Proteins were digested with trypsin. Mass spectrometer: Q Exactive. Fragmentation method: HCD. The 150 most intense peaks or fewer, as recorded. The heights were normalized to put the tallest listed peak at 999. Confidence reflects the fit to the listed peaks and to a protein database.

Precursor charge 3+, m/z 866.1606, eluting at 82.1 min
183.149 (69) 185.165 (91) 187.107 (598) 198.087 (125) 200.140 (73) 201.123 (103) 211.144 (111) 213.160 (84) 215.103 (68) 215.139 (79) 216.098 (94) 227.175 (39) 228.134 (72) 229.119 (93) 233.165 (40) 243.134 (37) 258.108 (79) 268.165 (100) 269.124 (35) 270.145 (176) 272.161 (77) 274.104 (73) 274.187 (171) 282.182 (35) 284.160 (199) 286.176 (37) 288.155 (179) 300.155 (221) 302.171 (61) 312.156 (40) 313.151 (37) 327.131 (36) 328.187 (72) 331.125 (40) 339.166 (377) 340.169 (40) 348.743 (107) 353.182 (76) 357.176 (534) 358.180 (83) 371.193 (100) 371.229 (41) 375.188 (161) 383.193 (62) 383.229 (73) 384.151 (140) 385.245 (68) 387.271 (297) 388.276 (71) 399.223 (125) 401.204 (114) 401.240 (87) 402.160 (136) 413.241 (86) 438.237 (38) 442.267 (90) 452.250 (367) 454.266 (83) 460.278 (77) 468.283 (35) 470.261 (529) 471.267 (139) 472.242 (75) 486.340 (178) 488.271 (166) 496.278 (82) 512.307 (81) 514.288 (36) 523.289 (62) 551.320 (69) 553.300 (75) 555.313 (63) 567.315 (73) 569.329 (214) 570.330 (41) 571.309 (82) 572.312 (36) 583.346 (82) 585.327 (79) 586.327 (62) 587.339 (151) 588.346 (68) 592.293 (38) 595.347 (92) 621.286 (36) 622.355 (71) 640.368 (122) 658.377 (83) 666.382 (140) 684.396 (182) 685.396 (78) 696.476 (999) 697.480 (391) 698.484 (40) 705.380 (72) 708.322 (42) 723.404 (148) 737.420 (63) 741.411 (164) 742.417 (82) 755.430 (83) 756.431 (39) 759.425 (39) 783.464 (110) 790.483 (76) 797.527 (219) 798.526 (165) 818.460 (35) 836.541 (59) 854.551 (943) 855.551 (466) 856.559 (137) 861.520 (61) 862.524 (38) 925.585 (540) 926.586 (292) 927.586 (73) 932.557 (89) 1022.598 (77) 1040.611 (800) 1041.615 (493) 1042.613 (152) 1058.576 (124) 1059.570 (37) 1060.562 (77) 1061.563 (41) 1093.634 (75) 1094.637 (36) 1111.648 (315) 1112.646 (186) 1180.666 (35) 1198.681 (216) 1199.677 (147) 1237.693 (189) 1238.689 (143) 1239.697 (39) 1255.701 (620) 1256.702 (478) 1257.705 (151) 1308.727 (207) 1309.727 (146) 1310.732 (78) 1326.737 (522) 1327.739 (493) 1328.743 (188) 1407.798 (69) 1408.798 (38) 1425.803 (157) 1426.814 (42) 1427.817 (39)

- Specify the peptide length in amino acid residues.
  27 residues long.

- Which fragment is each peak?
  y2 at 274.19, y3 at 387.27, y4 at 486.34, y6 at 696.48, y6²⁺ at 348.74, y7 at 797.53, y8 at 854.55, y9 at 925.59, y10 at 1040.61, y11 at 1111.65, y12 at 1198.68, y13 at 1255.70, y14 at 1326.74, y15 at 1425.80, b2 at 187.11, b3 at 288.16, b4 at 375.19, b5 at 488.27, b6 at 587.34, b7 at 658.38, b8 at 759.43, b11 at 1058.58, y8-H2O at 836.54, y10-H2O at 1022.60, y11-H2O at 1093.63, y12-H2O at 1180.67, y13-H2O at 1237.69, y14-H2O at 1308.73, y15-H2O at 1407.80, y17-H2O²⁺ at 818.46, b3-H2O at 270.15, b4-H2O at 357.18, b5-H2O at 470.26, b6-H2O at 569.33, b7-H2O at 640.37, b8-H2O at 741.41, a5 at 460.28, internal PI-CO at 183.15, internal IV-CO at 185.17, internal AGS-H2O at 198.09, internal VT at 201.12, internal PI at 211.14, internal IV at 213.16, internal TL at 215.14, internal AGS at 216.10, internal VAG at 228.13, internal DL at 229.12, internal ADA at 258.11, internal ATL-H2O at 268.17, internal VAT at 272.16, internal SAD at 274.10, internal TSI-H2O at 284.16, internal ATL at 286.18, internal LAD at 300.16, internal TSI at 302.17, internal DLV at 328.19, internal GSAD at 331.13, internal SIVA at 371.23, internal IVAT at 385.25, internal ADLV at 399.22, internal TLAD at 401.20, internal VTSI at 401.24, internal LADL at 413.24, b4-H2O iso1 at 358.18, y3 iso1 at 388.28, b5-H2O iso1 at 471.27, b6-H2O iso1 at 570.33, b6 iso1 at 588.35, y6 iso1 at 697.48, y6 iso2 at 698.48, b8-H2O iso1 at 742.42, y7 iso1 at 798.53, y8 iso1 at 855.55, y8 iso2 at 856.56, y9 iso1 at 926.59, y9 iso2 at 927.59, y10 iso1 at 1041.62, y10 iso2 at 1042.61, y11-H2O iso1 at 1094.64, y11 iso1 at 1112.65, y12 iso1 at 1199.68, y13-H2O iso1 at 1238.69, y13-H2O iso2 at 1239.70, y13 iso1 at 1256.70, y13 iso2 at 1257.71, y14-H2O iso1 at 1309.73, y14-H2O iso2 at 1310.73, y14 iso1 at 1327.74, y14 iso2 at 1328.74, y15-H2O iso1 at 1408.80, y15 iso1 at 1426.81, y15 iso2 at 1427.82

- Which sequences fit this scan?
  1. SVTSIVATLADLVAGSADAGTPIVLVR (0.99)

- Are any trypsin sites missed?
  None were missed.

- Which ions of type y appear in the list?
  y2, y3, y4, y6, y7, y8, y9, y10, y11, y12, y13, y14 and y15.

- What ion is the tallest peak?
  mz=696.476; ion=y6; description=the last 6 residues (PIVLVR), charge 1+

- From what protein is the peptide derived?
  Coenzyme F420:L-glutamate ligase-like domain-containing protein (TEPIRE1_2374, F4LRY9, Tepidanaerobacter acetatoxydans), residues 481 to 507.